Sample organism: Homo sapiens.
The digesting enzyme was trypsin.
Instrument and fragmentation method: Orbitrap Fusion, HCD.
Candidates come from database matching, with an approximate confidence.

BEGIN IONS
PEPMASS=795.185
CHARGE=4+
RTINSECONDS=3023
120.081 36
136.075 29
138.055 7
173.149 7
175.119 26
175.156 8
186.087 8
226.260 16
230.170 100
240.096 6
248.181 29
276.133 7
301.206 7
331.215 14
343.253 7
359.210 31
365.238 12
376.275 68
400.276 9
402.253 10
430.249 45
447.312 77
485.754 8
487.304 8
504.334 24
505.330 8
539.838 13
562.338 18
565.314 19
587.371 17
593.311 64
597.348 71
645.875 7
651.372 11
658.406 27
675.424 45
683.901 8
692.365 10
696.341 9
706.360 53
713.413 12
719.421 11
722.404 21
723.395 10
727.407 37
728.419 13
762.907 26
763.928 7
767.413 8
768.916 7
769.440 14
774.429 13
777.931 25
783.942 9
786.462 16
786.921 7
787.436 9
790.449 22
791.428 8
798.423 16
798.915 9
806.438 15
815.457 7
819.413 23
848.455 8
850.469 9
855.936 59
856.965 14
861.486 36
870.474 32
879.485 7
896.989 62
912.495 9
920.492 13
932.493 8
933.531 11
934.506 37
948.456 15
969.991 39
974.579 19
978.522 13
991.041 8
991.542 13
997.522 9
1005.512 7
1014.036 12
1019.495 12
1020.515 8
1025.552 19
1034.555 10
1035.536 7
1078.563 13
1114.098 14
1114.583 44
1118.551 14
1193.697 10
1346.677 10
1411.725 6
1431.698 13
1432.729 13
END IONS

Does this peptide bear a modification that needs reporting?
Yes, namely a TMT 6/10/11-plex tag on the N-terminus, a TMT 6/10/11-plex tag on K6, oxidation on M20 and a TMT 6/10/11-plex tag on K22.

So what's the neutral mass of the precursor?
By the relation M = (m/z − 1.00728) × 4, M is 3176.711 Da.

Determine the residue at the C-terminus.
K (lysine).

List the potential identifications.
(tmt)-AVTGYK(tmt)DPYTGQQISLFQAM(ox)QK(tmt) (confident)

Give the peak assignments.
230.170 cleaved tag, 597.348 b7^2+, 376.275 y1, 727.407 b9^2+, 934.506 b13^2+, 120.081 immonium F, 870.474 b12^2+, 136.075 immonium Y, 658.406 y4-64, 777.931 b10^2+, 504.334 y2, 722.404 y4, 1025.552 b15-18^2+, 587.371 y3-64, 786.462 y5-64, 806.438 b11^2+, 991.542 b14^2+ isotope, 539.838 b6^2+, 933.531 y6-64, 651.372 y3, 1034.555 b15^2+, 1193.697 b7, 783.942 y11^2+, 850.469 y5, 400.276 b2, 997.522 y6, 991.041 b14^2+, 487.304 y2-17, 301.206 b1, 768.916 b10-18^2+, 645.875 b8^2+